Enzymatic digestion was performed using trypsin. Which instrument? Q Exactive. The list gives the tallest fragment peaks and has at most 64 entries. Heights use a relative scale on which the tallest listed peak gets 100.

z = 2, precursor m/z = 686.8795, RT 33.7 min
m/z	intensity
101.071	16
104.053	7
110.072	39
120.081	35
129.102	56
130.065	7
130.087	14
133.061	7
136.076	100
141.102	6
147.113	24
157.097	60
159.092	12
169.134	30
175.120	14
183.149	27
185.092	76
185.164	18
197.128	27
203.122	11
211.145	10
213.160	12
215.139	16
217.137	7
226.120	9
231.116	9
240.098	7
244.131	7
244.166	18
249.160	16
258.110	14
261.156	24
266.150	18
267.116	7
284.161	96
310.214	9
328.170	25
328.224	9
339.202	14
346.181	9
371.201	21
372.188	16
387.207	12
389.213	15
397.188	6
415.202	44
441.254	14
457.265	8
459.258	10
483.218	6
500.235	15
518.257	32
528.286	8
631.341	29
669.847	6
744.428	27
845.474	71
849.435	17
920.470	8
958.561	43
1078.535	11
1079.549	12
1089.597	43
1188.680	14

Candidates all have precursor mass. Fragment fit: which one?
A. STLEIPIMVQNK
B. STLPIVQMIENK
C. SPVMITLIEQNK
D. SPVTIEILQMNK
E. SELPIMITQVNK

SPVMITLIEQNK, labeled C. b and y ions with a match: 3 for A, 2 for B, 13 for C, 6 for D and 2 for E.

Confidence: 99%
Ions assigned: 284.161 = b3; 185.092 = b2; 845.474 = y7; 157.097 = a2; 129.102 = y1-18; 415.202 = b4; 958.561 = y8; 1089.597 = y9; 518.257 = y4; 169.134 = internal PV-28; 631.341 = y5; 197.128 = internal PV; 744.428 = y6; 328.170 = internal PVM; 147.113 = y1; 261.156 = y2; 266.150 = b3-18; 101.071 = imm. Q; 215.139 = internal IT; 372.188 = y3-17; 389.213 = y3; 258.110 = internal EQ; 130.087 = y1-17; 441.254 = internal PVMI; 387.207 = a4; 203.122 = internal VM-28; 231.116 = internal VM; 310.214 = internal ITL-18; 346.181 = internal MIT; 328.224 = internal ITL; 457.265 = internal TLIE; 528.286 = b5; 240.098 = internal EQ-18; 244.131 = y2-17; 104.053 = imm. M; 397.188 = b4-18